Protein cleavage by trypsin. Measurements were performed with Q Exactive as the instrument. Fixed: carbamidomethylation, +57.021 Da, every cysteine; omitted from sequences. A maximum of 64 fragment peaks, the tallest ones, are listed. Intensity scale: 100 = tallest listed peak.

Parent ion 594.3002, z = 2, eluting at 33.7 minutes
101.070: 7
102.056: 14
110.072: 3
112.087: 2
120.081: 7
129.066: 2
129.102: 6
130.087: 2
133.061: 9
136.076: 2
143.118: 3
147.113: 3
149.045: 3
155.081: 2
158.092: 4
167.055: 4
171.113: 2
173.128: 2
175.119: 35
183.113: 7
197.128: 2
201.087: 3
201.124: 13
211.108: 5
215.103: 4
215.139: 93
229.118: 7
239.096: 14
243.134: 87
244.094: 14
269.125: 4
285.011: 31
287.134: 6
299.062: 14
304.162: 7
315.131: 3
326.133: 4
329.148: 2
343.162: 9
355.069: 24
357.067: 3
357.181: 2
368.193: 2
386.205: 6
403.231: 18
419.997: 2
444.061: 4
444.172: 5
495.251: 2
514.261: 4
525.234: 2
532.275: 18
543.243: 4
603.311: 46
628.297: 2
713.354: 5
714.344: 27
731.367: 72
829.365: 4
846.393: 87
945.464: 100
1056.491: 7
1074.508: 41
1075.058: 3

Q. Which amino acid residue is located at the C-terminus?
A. Arginine, symbol R.

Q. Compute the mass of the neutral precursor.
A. 1186.586 Da, found by subtracting 1.00728 from the m/z and multiplying the difference by 2.

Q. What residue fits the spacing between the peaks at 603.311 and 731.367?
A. Gap: 128.056 | Match: glutamine (Q) | Residue mass: 128.059

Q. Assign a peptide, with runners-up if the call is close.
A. IEVDQAEVER
Estimated probability: 99%

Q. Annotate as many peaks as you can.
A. 175.119 is y1 | 304.162 is y2 | 403.231 is y3 | 532.275 is y4 | 603.311 is y5 | 731.367 is y6 | 846.393 is y7 | 945.464 is y8 | 1074.508 is y9 | 243.134 is b2 | 158.092 is y1-17 | 287.134 is y2-17 | 386.205 is y3-17 | 514.261 is y4-18 | 713.354 is y6-18 | 714.344 is y6-17 | 357.181 is y6-18(2+) | 829.365 is y7-17 | 1056.491 is y9-18 | 215.139 is a2 | 201.087 is internal-AE | 201.124 is internal-EV-28 | 211.108 is internal-EV-18 | 215.103 is internal-VD | 229.118 is internal-EV | 244.094 is internal-DQ | 315.131 is internal-DQA | 329.148 is internal-QAE | 343.162 is internal-VDQ | 444.172 is internal-DQAE | 101.070 is imm(Q) | 102.056 is imm(E) | 112.087 is imm(R-17)

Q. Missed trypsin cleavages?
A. Count: 0.

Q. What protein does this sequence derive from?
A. P83100 family protein (TPHV1_40016, A0A0B7GVL0, Treponema phagedenis), residues 19 to 28; it is shared, with other genes numbering 1.

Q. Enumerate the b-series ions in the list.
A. b2.